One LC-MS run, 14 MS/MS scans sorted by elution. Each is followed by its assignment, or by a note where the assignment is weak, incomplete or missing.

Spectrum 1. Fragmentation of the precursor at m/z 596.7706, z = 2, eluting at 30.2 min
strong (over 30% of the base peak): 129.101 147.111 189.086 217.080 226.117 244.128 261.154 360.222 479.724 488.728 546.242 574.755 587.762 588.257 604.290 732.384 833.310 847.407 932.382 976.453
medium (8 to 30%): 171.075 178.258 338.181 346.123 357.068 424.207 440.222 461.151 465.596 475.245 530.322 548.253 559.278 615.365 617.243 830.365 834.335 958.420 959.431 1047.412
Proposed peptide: TDEDKEDVNK [0.99]
Monoisotopic mass: 1191.5255 Da
Residues the ladder does not order: none
Ion assignments: y1-H2O+ 129.101; y1+ 147.111; a2+ 189.086; b2+ 217.080; y2-NH3+ 244.128; y2+ 261.154; b3+ 346.123; y3+ 360.222; y7++ 424.207; b4+ 461.151; y4+ 475.245; y8-H2O++ 479.724; y8++ 488.728; y9++ 546.242; precursor-H2O++ 587.762; precursor-NH3++ 588.257; y5+ 604.290; y6+ 732.384; b7+ 833.310; y7+ 847.407; b8+ 932.382; y8-NH3+ 959.431; y8+ 976.453

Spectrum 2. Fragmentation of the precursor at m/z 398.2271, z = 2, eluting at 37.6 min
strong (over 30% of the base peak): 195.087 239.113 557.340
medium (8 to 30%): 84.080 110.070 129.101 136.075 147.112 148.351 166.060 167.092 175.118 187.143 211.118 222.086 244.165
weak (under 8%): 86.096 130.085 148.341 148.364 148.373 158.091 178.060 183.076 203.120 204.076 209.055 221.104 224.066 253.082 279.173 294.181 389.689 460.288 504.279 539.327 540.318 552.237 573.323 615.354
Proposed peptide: THPTIAR [0.90]
Monoisotopic mass: 794.4399 Da
Residues the ladder does not order: T1-H2, T4-A6
Ion assignments: imm L/I 86.096; imm H 110.070; y1-NH3+ 158.091; y1+ 175.118; a2+ 211.118; b2-H2O+ 221.104; b2+ 239.113; y5++ 279.173; y4+ 460.288; y5-H2O+ 539.327; y5-NH3+ 540.318; y5+ 557.340

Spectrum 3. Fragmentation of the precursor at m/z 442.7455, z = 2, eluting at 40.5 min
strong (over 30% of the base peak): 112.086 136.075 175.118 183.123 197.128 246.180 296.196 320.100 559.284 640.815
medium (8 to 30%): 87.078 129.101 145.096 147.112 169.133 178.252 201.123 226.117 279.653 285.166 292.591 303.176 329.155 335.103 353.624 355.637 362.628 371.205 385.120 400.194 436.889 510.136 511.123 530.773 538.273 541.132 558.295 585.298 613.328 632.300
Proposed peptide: ATVELHSK [0.90]
Monoisotopic mass: 883.4763 Da
Residues the ladder does not order: A1-V3, E4-L5, H6-S7
Ion assignments: y1-H2O+ 129.101; a2+ 145.096; y1+ 147.112; y3+ 371.205; y5+ 613.328

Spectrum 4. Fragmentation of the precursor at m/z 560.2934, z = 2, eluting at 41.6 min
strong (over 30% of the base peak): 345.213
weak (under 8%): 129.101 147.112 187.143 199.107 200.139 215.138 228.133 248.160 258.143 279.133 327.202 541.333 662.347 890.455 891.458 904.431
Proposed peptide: LAYHTTTGQK [0.60]
Ion assignments: y1-H2O+ 129.101; y1+ 147.112; y2-NH3+ 258.143

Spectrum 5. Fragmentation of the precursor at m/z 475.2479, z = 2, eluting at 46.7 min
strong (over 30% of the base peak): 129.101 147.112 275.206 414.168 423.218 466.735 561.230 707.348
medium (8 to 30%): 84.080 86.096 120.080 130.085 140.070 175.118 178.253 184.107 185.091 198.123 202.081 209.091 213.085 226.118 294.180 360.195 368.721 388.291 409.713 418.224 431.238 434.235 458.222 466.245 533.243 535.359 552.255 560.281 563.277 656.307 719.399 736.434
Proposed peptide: NKFEHFK [0.99]
Monoisotopic mass: 948.4818 Da
Residues the ladder does not order: none
Ion assignments: imm K-NH3 84.080; imm F 120.080; y1-H2O+ 129.101; y1-NH3+ 130.085; y1+ 147.112; b2-NH3+ 226.118; y2+ 294.180; y6-NH3++ 409.713; y6++ 418.224; y3+ 431.238; precursor-H2O++ 466.245; precursor-NH3++ 466.735; y4+ 560.281; b5+ 656.307; y5+ 707.348

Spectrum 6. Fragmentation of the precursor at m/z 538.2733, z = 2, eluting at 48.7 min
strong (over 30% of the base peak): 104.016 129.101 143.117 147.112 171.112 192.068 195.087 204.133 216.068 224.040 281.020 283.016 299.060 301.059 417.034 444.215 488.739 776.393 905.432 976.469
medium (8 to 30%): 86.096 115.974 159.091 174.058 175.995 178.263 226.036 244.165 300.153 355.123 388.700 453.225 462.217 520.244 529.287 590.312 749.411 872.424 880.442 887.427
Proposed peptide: VAEWKEEGK [0.99]
Monoisotopic mass: 1074.5346 Da
Residues the ladder does not order: none
Ion assignments: y1-H2O+ 129.101; a2+ 143.117; y1+ 147.112; imm W 159.091; b2+ 171.112; y2+ 204.133; b3+ 300.153; y6++ 388.700; y7++ 453.225; y4+ 462.217; y8++ 488.739; y5+ 590.312; y6+ 776.393; y7-H2O+ 887.427; y7+ 905.432; y8+ 976.469

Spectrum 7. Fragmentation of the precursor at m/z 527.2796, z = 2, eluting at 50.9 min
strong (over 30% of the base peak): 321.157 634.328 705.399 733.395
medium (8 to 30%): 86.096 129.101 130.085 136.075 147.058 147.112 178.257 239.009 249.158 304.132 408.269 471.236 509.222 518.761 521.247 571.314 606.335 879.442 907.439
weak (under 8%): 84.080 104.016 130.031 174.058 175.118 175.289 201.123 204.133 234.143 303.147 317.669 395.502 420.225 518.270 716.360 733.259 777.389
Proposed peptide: RYSNLVC[+71.0371]K [0.90]
Ion assignments: imm K-NH3 84.080; imm L/I 86.096; y1-H2O+ 129.101; y1-NH3+ 130.085; imm Y 136.075; y1+ 147.112; b2-NH3+ 303.147; y2-NH3+ 304.132; b5++ 317.669; y2+ 321.157; y3+ 420.225; precursor-H2O++ 518.270; precursor-NH3++ 518.761; b4+ 521.247; a5+ 606.335; b5+ 634.328; a6+ 705.399; b6+ 733.395; y7-H2O+ 879.442; b7+ 907.439

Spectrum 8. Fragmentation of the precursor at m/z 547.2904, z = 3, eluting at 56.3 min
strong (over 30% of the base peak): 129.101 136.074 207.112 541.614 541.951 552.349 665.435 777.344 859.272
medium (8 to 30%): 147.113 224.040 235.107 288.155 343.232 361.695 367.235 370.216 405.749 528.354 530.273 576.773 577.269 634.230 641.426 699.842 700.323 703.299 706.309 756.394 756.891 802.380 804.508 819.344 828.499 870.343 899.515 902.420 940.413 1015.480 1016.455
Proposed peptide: KLFVHNVVC[+71.0371]HAC[+71.0371]K [0.90]
Ion assignments: y1-H2O+ 129.101; y1+ 147.113; b6++ 370.216; precursor-NH3+++ 541.614; precursor-NH3+++ iso1 541.951; y9++ 576.773; y11++ 699.842; y5+ 703.299; y12++ 756.394; y12++ iso1 756.891; y6+ 802.380; y8+ 1015.480

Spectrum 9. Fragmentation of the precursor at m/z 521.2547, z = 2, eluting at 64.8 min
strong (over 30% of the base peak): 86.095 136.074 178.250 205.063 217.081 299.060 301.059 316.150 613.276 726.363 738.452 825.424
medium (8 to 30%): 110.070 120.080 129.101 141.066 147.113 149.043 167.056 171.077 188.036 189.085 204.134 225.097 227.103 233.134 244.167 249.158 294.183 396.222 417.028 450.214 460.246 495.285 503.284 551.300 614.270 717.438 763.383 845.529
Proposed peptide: TDVLYC[+71.0371]TR [0.90]
Ion assignments: imm L/I 86.095; imm Y 136.074; a2+ 189.085; b2+ 217.081; b3+ 316.150; y3+ 450.214; y4+ 613.276; y5+ 726.363; y6+ 825.424

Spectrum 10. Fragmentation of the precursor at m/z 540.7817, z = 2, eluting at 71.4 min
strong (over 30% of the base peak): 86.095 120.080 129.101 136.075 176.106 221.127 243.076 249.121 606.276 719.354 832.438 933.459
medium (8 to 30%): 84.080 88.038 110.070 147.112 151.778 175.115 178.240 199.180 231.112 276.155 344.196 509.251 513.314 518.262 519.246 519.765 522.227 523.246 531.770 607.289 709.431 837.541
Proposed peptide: FTIISNEEK [0.99]
Monoisotopic mass: 1079.5499 Da
Residues the ladder does not order: F1-T2, N6-E7
Ion assignments: imm K-NH3 84.080; imm L/I 86.095; imm F 120.080; y1-H2O+ 129.101; y1+ 147.112; a2+ 221.127; b2-H2O+ 231.112; b2+ 249.121; y2+ 276.155; b3-H2O+ 344.196; y4+ 519.246; precursor-H2O++ 531.770; y5+ 606.276; y6+ 719.354; y7+ 832.438

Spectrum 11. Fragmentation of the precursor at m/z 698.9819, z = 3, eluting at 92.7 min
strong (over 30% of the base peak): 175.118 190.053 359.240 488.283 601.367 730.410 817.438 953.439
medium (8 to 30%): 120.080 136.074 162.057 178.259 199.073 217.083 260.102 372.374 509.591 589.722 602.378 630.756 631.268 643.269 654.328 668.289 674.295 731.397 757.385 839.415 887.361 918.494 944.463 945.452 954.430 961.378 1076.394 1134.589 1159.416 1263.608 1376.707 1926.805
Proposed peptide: [Acetyl]-M[Oxidation]NDYHLEDTTSELEALR [0.99]
Monoisotopic mass: 2093.9212 Da
Residues the ladder does not order: N2-Y4, A15-L16
Ion assignments: imm Y 136.074; a1+ 162.057; y1+ 175.118; b1+ 190.053; internal DT-H2O 199.073; internal DT 217.083; y3+ 359.240; y4+ 488.283; y5+ 601.367; b10-H2O++ 630.756; y6+ 730.410; y13++ 757.385; y7+ 817.438; y8+ 918.494; y16++ 953.439; b7+ 961.378; b8+ 1076.394; b9-H2O+ 1159.416; y11+ 1263.608; y12+ 1376.707

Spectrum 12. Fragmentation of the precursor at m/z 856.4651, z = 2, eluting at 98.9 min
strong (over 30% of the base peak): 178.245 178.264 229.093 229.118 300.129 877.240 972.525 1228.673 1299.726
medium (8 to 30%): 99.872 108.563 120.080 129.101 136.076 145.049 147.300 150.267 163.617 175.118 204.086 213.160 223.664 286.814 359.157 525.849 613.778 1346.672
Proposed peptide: NNAIAPDISIDGLSALK [0.90]
Monoisotopic mass: 1710.9152 Da
Residues the ladder does not order: P6-K17
Ion assignments: y1-H2O+ 129.101; b2+ 229.093; b3+ 300.129; y12+ 1228.673; y13+ 1299.726

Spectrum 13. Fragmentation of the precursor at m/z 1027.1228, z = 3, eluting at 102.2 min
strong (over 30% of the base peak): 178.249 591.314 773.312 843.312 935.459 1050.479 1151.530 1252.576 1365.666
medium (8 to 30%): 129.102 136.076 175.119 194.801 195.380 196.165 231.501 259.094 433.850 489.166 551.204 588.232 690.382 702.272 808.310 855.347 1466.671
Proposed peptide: YSGNEEYPEM[Oxidation]DVNAVLTTDNMVSEVTR [0.90]
Monoisotopic mass: 3078.3434 Da
Residues the ladder does not order: Y1-E5, E6-Y7, P8-V15, N20-M21, S23-T26
Ion assignments: imm Y 136.076; y1+ 175.119; internal EE 259.094; internal PEM[Oxidation]D 489.166; b5+ 551.204; internal PEM[Oxidation]DV 588.232; y5+ 591.314; y6+ 690.382; internal PEM[Oxidation]DVN 702.272; b7+ 843.312; y8+ 935.459; y9+ 1050.479; y10+ 1151.530; y11+ 1252.576; y12+ 1365.666

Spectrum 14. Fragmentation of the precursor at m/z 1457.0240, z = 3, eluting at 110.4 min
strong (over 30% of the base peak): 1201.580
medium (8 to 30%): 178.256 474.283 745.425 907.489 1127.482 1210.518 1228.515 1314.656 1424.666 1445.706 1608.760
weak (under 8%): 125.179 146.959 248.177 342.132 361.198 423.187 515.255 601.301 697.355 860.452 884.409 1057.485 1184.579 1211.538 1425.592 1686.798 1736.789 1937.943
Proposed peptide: ETVHESNSGWTPVYVTDNLATMSIQYMLPEDDSAIIWR [0.90]
Monoisotopic mass: 4368.0355 Da
Residues the ladder does not order: E1-W10, P12-V13, Y14-V15, T16-Q25, P29-D31, S33-I35, W37-R38
Ion assignments: y2+ 361.198; y3+ 474.283; y10++ 601.301; y6+ 745.425; y7+ 860.452; b10+ 1127.482; y10-NH3+ 1184.579; y10+ 1201.580; b11-H2O+ 1210.518; b11+ 1228.515; y11+ 1314.656; b13+ 1424.666; y12+ 1445.706; y13+ 1608.760; b15+ 1686.798

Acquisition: Yeast (Saccharomyces cerevisiae) strains expressing HA-tagged Tom40 or a Tom40-18 variant were compared with a pdr5-deletion strain carrying the empty p426-ADH vector, four replicates each. The design likely probes proteins associated with the mitochondrial outer membrane translocase Tom40. Digested with trypsin. Fragmentation used: HCD.